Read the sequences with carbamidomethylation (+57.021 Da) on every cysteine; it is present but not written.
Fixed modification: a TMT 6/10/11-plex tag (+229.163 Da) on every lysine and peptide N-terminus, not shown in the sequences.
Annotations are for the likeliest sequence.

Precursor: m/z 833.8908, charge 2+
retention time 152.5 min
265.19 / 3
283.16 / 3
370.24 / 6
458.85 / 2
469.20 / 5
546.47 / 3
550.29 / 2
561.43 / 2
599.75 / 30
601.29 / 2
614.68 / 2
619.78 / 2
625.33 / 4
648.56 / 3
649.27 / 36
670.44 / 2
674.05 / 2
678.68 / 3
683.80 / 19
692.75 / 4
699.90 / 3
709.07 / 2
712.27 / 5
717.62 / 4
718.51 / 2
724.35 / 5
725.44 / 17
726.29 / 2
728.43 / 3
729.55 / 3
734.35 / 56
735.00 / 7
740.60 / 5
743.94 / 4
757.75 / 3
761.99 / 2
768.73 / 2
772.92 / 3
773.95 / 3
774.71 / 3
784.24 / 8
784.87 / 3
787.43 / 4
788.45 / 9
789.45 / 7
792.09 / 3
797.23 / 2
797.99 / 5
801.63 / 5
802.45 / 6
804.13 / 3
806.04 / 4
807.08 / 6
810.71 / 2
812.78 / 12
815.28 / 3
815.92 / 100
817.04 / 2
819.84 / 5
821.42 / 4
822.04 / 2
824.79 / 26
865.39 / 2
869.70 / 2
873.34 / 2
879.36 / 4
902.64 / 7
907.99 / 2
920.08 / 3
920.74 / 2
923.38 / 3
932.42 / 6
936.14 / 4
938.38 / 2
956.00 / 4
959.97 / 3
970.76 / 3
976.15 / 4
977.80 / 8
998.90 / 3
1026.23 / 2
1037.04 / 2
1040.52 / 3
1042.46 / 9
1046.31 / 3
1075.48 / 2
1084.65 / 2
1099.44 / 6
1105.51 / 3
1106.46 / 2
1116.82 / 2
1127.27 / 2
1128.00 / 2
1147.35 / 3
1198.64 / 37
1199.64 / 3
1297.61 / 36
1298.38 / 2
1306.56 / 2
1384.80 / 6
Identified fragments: 283.16 y2, 370.24 y3, 469.20 y4, 625.33 y6, 788.45 y7, 902.64 y8, 879.36 b5, 1042.46 b6, 1099.44 b7, 1198.64 b8, 1297.61 b9, 1384.80 b10, 265.19 y2-H2O, 824.79 p-H2O++, 1199.64 b8 M+1
Possible sequences:
1. YNEENYGVVSTY	0.99
Chemical formula: C72[13C]4H108N15[15N]O26
Error: -3.3 ppm
Backbone bonds with an ion: 7 of 11
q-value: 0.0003
Protein match: Ataxin 2 (Atxn2, A0A8I5ZRB2)
Protein positions: 505-516
Organism: Rattus norvegicus
Order not fixed by the main ion series: Y1-E4, T11-Y12

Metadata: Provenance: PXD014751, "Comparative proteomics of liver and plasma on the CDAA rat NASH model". The biological material was derived from Rattus norvegicus. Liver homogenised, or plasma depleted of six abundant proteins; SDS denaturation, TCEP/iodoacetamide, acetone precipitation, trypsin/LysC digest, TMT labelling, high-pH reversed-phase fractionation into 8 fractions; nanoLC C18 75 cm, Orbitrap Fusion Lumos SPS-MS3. Conditions of this sample: strain: Han Wistar (RjHan:WI); time: 12 weeks on diet; diet: CDAA and CSAA animals mixed in one TMT plex. Proteins were cut into peptides with trypsin. Peptides were fragmented with CID and the spectra were recorded on Orbitrap Fusion Lumos. Fragment m/z values are accurate only to about 0.5.